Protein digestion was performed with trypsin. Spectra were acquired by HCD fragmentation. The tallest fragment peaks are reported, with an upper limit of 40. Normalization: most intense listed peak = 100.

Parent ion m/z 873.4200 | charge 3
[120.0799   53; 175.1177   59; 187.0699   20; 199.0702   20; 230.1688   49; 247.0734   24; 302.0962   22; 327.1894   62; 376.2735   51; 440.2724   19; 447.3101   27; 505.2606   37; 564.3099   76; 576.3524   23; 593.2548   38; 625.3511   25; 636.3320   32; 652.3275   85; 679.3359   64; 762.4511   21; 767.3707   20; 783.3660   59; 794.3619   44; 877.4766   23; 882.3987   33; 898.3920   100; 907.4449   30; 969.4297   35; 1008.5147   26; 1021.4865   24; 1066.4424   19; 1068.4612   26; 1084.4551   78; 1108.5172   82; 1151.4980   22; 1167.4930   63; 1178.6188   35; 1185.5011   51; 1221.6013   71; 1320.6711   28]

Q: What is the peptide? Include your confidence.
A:
1. (tmt)-C(cam)VFM(ox)DADTLVLSNIDDLFER, probability 0.99

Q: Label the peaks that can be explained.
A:
175.1177 → y(1)+
564.3099 → y(4)+
679.3359 → y(5)+
794.3619 → y(6)+
907.4449 → y(7)+
1021.4865 → y(8)+
1108.5172 → y(9)+
1221.6013 → y(10)+
1320.6711 → y(11)+
636.3320 → b(3)+
783.3660 → b(4)+
898.3920 → b(5)+
969.4297 → b(6)+
1084.4551 → b(7)+
1185.5011 → b(8)+
652.3275 → y(11)-NH3++
1066.4424 → b(7)-H2O+
1167.4930 → b(8)-H2O+
187.0699 → int DA
302.0962 → int DAD
120.0799 → immonium F
230.1688 → tag ion

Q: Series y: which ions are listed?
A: y1, y4, y5, y6, y7, y8, y9, y10 and y11.

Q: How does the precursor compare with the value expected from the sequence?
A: The theoretical value, m/z 873.4275, yields a relative error of -8.6 ppm.

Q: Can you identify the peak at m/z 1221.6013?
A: The ion observed at m/z 1221.6013 is y(10)+. It represents the last 10 residues (LSNIDDLFER), charge 1+.